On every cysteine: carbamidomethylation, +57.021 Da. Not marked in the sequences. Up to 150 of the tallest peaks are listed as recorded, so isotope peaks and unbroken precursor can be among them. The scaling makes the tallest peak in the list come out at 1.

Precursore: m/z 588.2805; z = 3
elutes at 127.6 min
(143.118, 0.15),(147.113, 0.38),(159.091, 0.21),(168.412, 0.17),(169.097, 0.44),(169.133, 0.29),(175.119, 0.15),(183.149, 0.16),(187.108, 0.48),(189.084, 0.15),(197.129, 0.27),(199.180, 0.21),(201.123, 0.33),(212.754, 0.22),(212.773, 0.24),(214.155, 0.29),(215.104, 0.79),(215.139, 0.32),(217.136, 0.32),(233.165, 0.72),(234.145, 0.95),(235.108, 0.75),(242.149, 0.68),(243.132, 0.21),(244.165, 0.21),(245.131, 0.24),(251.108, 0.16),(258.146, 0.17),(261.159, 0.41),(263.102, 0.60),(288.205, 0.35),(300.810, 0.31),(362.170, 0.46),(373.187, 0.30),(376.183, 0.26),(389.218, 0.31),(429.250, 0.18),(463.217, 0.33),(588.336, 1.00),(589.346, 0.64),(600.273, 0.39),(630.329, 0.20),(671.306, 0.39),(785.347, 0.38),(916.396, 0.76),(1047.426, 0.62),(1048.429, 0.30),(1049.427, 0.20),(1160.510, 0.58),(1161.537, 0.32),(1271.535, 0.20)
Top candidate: VDFLQLMMNAHNDSK
Assignment confidence: very strong
Other contenders: none close
Molecular formula: C75H119N21O24S2; Monoisotopic mass: 1761.8178 Da; Precursor mass error: +1.0 ppm; Backbone bonds with an ion: 11 of 14; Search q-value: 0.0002; Observed mass: 1761.820 Da
Peak identities: 147.113 = y1, 187.108 = a2, 215.104 = b2, 234.145 = y2, 362.170 = b3, 373.187 = internal QLM, 376.183 = internal DFL, 389.218 = internal FLQ, 463.217 = y4, 600.273 = y5, 671.306 = y6, 785.347 = y7, 916.396 = y8, 1047.426 = y9, 1048.429 = y9 13C, 1049.427 = y9 13C2, 1160.510 = y10, 1271.535 = y11-NH3

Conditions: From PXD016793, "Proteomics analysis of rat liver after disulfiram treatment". Sampled organism(s): Rattus norvegicus. The sample was digested using trypsin. MS2 spectra: HCD, acquired on Q Exactive.